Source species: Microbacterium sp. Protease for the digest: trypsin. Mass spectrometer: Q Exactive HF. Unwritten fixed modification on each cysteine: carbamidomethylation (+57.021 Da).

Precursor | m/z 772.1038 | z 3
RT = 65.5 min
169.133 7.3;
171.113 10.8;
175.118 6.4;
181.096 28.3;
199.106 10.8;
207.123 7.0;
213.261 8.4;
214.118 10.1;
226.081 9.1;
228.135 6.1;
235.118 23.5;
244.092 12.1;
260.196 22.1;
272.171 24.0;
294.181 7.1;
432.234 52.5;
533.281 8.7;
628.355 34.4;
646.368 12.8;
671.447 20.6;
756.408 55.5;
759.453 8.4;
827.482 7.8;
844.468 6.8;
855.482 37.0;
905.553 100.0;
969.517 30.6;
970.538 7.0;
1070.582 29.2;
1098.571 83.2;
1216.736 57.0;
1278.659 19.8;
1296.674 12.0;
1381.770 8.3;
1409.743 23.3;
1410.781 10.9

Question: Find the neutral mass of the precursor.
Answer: Result 2313.290 Da; calc: (m/z − 1.00728) × 3.

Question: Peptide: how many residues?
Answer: Residues: 20.

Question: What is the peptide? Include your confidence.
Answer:
  RFQPVQVNEPTLPHAINILK (99%)

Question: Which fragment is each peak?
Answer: 905.553 -> y8, 1098.571 -> b9, 1216.736 -> y11, 756.408 -> b6, 432.234 -> b3, 855.482 -> b7, 628.355 -> b5, 969.517 -> b8, 1070.582 -> y19-H2O²⁺, 181.096 -> internal PT-H2O, 235.118 -> internal PH, 1409.743 -> b12, 260.196 -> y2, 671.447 -> y6, 1278.659 -> b11-H2O, 646.368 -> internal PHAINI, 244.092 -> internal NE, 1296.674 -> b11, 171.113 -> internal PT-CO, 199.106 -> internal PT, 214.118 -> internal VN, 226.081 -> internal NE-H2O, 533.281 -> internal PHAIN, 827.482 -> a7, 207.123 -> internal PH-CO, 228.135 -> internal VQ